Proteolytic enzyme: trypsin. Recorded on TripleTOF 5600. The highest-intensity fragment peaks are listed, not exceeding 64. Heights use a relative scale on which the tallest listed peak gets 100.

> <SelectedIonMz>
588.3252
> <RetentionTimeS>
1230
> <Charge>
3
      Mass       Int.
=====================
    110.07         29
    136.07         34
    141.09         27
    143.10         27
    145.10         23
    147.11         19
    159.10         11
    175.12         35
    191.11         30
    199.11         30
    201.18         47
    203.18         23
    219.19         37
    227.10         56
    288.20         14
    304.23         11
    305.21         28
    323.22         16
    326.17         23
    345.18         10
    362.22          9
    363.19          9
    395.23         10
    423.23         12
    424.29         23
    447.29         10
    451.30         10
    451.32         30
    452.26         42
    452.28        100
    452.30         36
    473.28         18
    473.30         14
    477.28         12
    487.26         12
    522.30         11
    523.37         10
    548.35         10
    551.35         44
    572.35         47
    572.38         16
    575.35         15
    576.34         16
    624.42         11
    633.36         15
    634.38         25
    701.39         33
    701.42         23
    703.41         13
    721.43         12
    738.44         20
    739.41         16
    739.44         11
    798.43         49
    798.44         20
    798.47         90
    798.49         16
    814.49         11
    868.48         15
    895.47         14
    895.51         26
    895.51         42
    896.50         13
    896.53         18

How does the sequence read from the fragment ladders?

With m/z 588.3252 and charge 3+, the precursor has a neutral mass of 1761.954 Da.

With water plus a proton (19.018) as the starting point, the y ladder from the C-terminus reads:
y1 175.12: +156.10 = R
y(n) 473.28: +298.16 = a stretch that the mass alone does not identify
y(n) 572.35: +99.07 = V
y(n) 701.39: +129.04 = E
y(n) 798.44: +97.05 = P
y(n) 895.51: +97.07 = P
From the last y ion up to MH+: 867.45 = a stretch that the mass alone does not identify

b series, N-terminal end first, starting from the mass of a proton (1.007):
b1 452.28: +451.27 = F with the terminal +304.21
b2 551.35: +99.07 = V
b4 739.44: +188.09 = possibly S + T
b5 868.48: +129.04 = E

Partial sequence: (itraq8)-FV<188.09>EPPEV<298.16>R.

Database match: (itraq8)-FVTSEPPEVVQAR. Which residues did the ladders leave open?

The gap of 188.09 is TS, calculated 188.080.
The gap of 298.16 is VQA, calculated 298.164.
Total: 1761.957 Da calculated, 1761.954 Da from the precursor.

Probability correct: 0.99
Labelled peaks: 175.12 = y1, 473.28 = y4, 572.35 = y5, 701.39 = y6, 798.44 = y7, 895.51 = y8, 452.28 = b1, 551.35 = b2, 739.44 = b4, 868.48 = b5, 634.38 = b3-H2O, 721.43 = b4-H2O, 424.29 = a1, 326.17 = internal PEV, 522.30 = internal PPEVV